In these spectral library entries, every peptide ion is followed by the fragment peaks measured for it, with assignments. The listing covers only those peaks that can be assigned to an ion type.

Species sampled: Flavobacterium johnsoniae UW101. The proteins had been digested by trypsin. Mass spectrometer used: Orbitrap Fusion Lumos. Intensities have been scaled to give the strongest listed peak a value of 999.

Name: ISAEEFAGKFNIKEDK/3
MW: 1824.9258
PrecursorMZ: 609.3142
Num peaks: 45
147.112 174 y1
159.076 196 int SA
173.092 149 int AE-CO
173.128 449 a2
183.112 191 b2-H2O
186.123 87 int GK
201.086 203 int AE
201.123 307 b2
254.149 149 b3-H2O
259.092 159 int EE
262.139 373 y2
270.107 61 int SAE-H2O
277.118 75 int EF
288.118 152 int SAE
330.129 183 int AEE
373.171 281 y3-H2O
388.151 66 int EEF-H2O
391.182 209 y3
406.160 63 int EEF
417.162 106 int SAEE
519.277 225 y4
539.798 77 y9^2
575.316 193 y10^2
632.354 127 y5
648.849 309 y11^2
704.368 99 y12-H2O^2
704.866 101 y12-NH3^2
713.372 226 y12^2
746.404 165 y6
768.884 138 y13-H2O^2
777.891 237 y13^2
804.402 59 y14-H2O^2
804.903 66 y14-NH3^2
813.411 389 y14^2
847.920 71 y15-H2O^2
848.421 102 y15-NH3^2
856.926 999 y15^2
893.471 391 y7
1021.557 97 y8
1078.586 629 y9
1149.622 398 y10
1194.573 92 b11
1296.694 169 y11
1297.692 193 y11+i
1425.729 90 y12
Certainty: 0.99

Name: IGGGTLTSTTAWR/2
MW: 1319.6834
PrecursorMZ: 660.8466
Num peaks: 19
171.112 101 b2
172.072 46 int GGG
175.118 139 y1
228.134 57 b3
358.208 100 a5
368.193 167 b5-H2O
386.203 98 b5
432.234 62 y3
481.274 76 b6-H2O
533.282 102 y4
595.304 58 y12-H2O^2
634.329 98 y5
721.361 495 y6
822.408 999 y7
935.493 416 y8
1036.539 177 y9
1093.554 162 y10
1150.581 191 y11
1207.604 380 y12
Certainty: 0.99

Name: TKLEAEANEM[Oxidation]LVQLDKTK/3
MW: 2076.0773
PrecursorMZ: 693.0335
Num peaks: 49
201.087 214 int EA
212.139 222 b2-H2O
213.124 86 b2-NH3
230.150 678 b2
243.134 140 int LE
244.129 270 int DK
248.161 382 y2
277.085 114 int EM[Oxidation]
314.171 151 int LEA
325.224 96 b3-H2O
343.235 228 b3
357.214 175 int LDK
358.204 109 y6-NH3^2
358.244 113 y3-H2O
376.256 452 y3
391.130 121 int NEM[Oxidation]
443.216 97 int LEAE
462.166 98 int ANEM[Oxidation]
472.277 191 b4
491.283 914 y4
493.745 138 b9^2
543.314 134 b5
567.261 267 b10^2
586.356 92 y5-H2O
604.367 593 y5
672.358 260 b6
714.415 340 y6-H2O
715.401 635 y6-NH3
732.426 790 y6
743.396 172 b7
813.481 95 y7-H2O
831.494 999 y7
835.936 127 y15-CH4SO^2
857.436 252 b8
859.428 110 y15-NH3^2
867.940 110 y15^2
892.476 256 y16-CH4SO^2
924.475 228 y16^2
944.578 511 y8
986.481 333 b9
1027.614 143 y9-CH4SO
1069.514 104 b10-CH4SO
1091.615 200 y9
1133.514 465 b10
1156.651 89 y10-CH4SO
1182.597 87 b11-CH4SO
1246.599 205 b11
1334.700 133 y11
1405.736 156 y12
Certainty: 0.99

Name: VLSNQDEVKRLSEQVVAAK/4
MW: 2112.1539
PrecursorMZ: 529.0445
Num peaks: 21
185.164 999 a2
201.123 92 y2-NH3
202.081 267 int SN
213.159 202 b2
218.150 173 y2
229.118 82 int EV
289.186 320 y3
388.255 102 y4
605.328 114 y16^3
605.661 147 y16^3+i
614.870 148 y11^2
615.375 191 y6
634.339 923 y17^3
664.406 184 y12^2
728.924 95 y13^2
786.440 629 y14^2
841.961 243 y15-NH3^2
850.470 410 y15^2
907.494 225 y16^2
951.005 132 y17^2
951.510 247 y17^2+i
Certainty: 0.99